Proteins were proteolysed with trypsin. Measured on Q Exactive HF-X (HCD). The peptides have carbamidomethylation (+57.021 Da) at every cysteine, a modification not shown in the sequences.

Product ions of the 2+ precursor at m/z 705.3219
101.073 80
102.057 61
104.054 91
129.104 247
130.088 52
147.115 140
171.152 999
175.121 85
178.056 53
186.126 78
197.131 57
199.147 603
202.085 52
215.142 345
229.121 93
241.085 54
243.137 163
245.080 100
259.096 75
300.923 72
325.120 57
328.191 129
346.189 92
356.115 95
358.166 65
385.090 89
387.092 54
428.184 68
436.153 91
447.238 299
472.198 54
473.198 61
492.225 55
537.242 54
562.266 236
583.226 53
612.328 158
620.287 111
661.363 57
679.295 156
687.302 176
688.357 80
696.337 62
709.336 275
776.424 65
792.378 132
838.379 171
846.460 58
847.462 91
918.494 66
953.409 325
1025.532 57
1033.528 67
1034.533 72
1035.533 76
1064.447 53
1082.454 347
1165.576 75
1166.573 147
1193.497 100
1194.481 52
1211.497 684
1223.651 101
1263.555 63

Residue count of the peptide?
The peptide has 12 residues.

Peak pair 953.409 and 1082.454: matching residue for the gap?
The two peaks differ by 129.045; this matches glutamate (E), residue mass 129.043.

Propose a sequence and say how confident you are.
{"VVEEDEFDTGNR": "99%"}

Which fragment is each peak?
- 102.06: immonium E
- 171.15: a2
- 175.12: y1
- 199.15: b2
- 229.12: int(VE)
- 241.09: int(EE-18)
- 245.08: int(ED)
- 259.10: int(EE)
- 328.19: b3
- 346.19: y3
- 358.17: int(VEE)
- 447.24: y4
- 473.20: int(VEED)
- 562.27: y5
- 709.34: y6
- 838.38: y7
- 953.41: y8
- 1064.45: b9
- 1082.45: y9
- 1193.50: y10-18
- 1194.48: y10-17
- 1211.50: y10

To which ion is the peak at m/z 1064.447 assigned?
Identity of m/z 1064.447: b9 - the first 9 residues (VVEEDEFDT), charge 1+.